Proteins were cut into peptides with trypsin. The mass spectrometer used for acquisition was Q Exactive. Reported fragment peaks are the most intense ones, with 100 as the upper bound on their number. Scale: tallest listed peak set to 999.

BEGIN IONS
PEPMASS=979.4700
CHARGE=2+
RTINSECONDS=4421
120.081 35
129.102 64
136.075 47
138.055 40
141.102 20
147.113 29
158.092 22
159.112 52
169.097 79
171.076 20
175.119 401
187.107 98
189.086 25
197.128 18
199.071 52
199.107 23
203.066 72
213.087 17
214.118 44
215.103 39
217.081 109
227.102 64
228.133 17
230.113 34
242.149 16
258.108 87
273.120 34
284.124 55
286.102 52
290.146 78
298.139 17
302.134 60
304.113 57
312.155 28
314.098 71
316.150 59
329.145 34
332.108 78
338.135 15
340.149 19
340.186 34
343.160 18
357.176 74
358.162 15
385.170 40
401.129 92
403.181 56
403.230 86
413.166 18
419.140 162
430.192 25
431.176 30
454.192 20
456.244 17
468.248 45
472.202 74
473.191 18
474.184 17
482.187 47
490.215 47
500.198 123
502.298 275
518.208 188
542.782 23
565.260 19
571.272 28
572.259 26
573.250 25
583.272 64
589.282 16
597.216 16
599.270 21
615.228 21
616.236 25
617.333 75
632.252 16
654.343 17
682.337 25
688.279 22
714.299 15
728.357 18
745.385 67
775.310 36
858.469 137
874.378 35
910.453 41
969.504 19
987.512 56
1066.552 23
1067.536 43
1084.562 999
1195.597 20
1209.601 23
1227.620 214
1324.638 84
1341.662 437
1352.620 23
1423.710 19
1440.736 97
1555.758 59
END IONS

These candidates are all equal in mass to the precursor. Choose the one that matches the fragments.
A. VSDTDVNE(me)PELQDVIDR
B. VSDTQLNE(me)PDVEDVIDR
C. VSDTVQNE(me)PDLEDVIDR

Option A.

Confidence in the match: 0.90
Fragment annotation:
158.092	y1-NH3
159.112	a2
169.097	b2-H2O
175.119	y1
187.107	b2
189.086	internal DT-CO
199.071	internal DT-H2O
199.107	internal PE-CO
203.066	internal SD
214.118	internal VN
215.103	internal DV
217.081	internal DT
227.102	internal PE
230.113	internal NE(me)-CO
242.149	internal LQ
258.108	internal NE(me)
273.120	y2-NH3
284.124	b3-H2O
286.102	internal SDT-H2O
290.146	y2
298.139	internal TDV-H2O
302.134	b3
304.113	internal SDT
314.098	internal DTD-H2O
316.150	internal TDV
329.145	internal DVN
332.108	internal DTD
340.186	internal PEL
343.160	internal QDV
357.176	internal VNE(me)
385.170	b4-H2O
403.181	b4
403.230	y3
419.140	internal SDTD
430.192	internal TDVN
431.176	internal DTDV
456.244	internal LQDV
468.248	internal PELQ
472.202	internal DVNE(me)
490.215	a5
500.198	b5-H2O
502.298	y4
518.208	b5
542.782	y9++
583.272	internal PELQD
599.270	b6-H2O
682.337	internal PELQDV
714.299	b7-NH3
728.357	y6-NH3
745.385	y6
858.469	y7
874.378	b8
969.504	y8-H2O
987.512	y8
1066.552	y9-H2O
1067.536	y9-NH3
1084.562	y9
1209.601	y10-H2O
1227.620	y10
1324.638	y11-NH3
1341.662	y11
1423.710	y12-NH3
1440.736	y12
1555.758	y13